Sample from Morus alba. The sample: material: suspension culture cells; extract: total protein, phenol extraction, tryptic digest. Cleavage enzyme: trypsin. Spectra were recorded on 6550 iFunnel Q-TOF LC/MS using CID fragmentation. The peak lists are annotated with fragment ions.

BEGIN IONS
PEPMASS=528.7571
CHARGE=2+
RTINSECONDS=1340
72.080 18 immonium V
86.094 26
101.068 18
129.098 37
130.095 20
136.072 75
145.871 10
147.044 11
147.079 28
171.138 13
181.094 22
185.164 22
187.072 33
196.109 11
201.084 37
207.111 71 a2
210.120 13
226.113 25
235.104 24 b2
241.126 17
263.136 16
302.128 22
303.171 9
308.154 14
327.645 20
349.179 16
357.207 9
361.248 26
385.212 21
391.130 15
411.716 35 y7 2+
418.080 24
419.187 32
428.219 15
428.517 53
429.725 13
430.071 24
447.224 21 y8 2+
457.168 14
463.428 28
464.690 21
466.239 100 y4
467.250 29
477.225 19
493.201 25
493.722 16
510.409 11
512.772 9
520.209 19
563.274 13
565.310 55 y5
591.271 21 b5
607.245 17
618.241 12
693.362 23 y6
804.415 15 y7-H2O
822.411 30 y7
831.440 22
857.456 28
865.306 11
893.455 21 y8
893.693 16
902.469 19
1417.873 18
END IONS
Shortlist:
1. YAEQVYAGR (0.99)
Modified residues: none | Calculated mass: 1055.5036 Da | Precursor error: -3.7 ppm | Matched intensity: 28% | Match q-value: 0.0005 | Order not fixed by the main ion series: Y6-R9